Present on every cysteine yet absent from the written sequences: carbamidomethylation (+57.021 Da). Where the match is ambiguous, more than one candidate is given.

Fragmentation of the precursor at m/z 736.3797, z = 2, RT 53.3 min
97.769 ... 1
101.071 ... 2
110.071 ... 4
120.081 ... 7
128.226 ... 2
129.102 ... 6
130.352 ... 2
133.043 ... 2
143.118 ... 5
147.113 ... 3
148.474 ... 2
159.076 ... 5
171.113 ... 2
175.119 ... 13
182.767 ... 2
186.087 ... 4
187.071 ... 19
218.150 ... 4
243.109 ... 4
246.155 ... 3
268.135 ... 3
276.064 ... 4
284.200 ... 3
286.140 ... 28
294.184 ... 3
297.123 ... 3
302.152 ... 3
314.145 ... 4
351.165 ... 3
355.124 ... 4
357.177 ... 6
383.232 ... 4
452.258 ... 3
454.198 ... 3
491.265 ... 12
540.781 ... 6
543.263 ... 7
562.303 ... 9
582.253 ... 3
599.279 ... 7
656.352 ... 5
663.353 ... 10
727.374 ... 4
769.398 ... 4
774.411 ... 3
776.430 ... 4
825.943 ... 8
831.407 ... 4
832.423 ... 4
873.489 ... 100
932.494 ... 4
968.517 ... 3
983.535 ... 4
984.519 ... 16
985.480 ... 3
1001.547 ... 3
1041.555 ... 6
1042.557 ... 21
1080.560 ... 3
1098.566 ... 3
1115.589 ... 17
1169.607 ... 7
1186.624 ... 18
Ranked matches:
- DAVANQPLTACIAK, high
Calculated monoisotopic mass: 1470.7501 Da
Precursor error: -3.5 ppm
Intensity explained: 70%
Cleavages seen: 11 of 13
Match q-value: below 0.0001
Order taken from the database: D1-A2, C11-I12
Fragment assignments:
873.49: y8
286.14: b3
187.07: b2
1186.62: y11
1115.59: y10
984.52: y9-NH3
491.27: y4
663.35: y6
562.30: y5
599.28: b6
543.26: internal-PLTAC
1169.61: y11-NH3
129.10: y1-H2O
357.18: b4
159.08: a2
143.12: internal-AV-CO
186.09: internal-AN
383.23: internal-PLTA
776.43: y7
243.11: internal-NQ
983.54: y9-H2O
727.37: parent-H2O++
314.15: internal-ANQ
218.15: y2
1098.57: y10-NH3
147.11: y1
582.25: b6-NH3
454.20: b5-NH3
1001.55: y9
171.11: internal-AV
133.04: immonium C(cam)
101.07: immonium Q

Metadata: The sample material stems from Toxoplasma gondii ME49. Experimental condition: strain: ME49; extract: in-gel tryptic digest. The proteins were cleaved with trypsin. These spectra were measured on Orbitrap Eclipse.